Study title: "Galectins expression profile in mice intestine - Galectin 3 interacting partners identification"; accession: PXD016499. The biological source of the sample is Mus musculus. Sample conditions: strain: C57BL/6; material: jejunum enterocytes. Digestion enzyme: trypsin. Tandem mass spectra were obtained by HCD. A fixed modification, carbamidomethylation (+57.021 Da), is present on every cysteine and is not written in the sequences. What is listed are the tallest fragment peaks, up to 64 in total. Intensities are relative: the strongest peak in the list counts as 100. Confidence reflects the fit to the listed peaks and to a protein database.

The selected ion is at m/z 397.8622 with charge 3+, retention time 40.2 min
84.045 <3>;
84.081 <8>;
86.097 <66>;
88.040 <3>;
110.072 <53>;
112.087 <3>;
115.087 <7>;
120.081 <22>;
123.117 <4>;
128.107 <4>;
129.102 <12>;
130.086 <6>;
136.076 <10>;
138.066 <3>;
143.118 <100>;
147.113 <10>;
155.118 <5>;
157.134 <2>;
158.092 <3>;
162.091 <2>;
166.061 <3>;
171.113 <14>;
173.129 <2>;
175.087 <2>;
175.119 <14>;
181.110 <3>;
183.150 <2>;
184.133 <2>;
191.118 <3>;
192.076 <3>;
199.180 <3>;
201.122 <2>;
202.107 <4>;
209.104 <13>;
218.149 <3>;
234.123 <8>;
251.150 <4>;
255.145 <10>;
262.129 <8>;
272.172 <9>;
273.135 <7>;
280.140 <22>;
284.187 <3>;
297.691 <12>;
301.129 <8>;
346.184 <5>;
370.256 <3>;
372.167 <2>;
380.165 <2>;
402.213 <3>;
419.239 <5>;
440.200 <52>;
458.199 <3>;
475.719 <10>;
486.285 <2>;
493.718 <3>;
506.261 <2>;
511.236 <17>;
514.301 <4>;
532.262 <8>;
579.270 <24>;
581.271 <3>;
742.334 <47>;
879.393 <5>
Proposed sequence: GLAAHYCFPR
Certainty: firm
PTMs: only the fixed ones
Molecular formula: C54H78N16O13S
Precursor mass error: -0.6 ppm
Bonds covered: 8 of 9
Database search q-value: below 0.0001
Protein match: AP-3 complex subunit beta-1 (Ap3b1, Q9Z1T1)
Precursor neutral mass: 1190.565 Da
Residues whose order the peaks leave open: G1-L2
What each peak is:
143.118	a2
86.097	immonium L/I
110.072	immonium H
440.200	y6++
742.334	y5
579.270	y4
280.140	int. AAH
120.081	immonium F
511.236	y8++
171.113	b2
175.119	y1
209.104	int. AH
475.719	y7++
255.145	y2-NH3
136.076	immonium Y
272.172	y2
301.129	int. HY
273.135	int. HY-CO
419.239	y3
879.393	y6
112.087	immonium R-NH3
181.110	int. AH-CO
158.092	y1-NH3
402.213	y3-NH3
372.167	int. AHY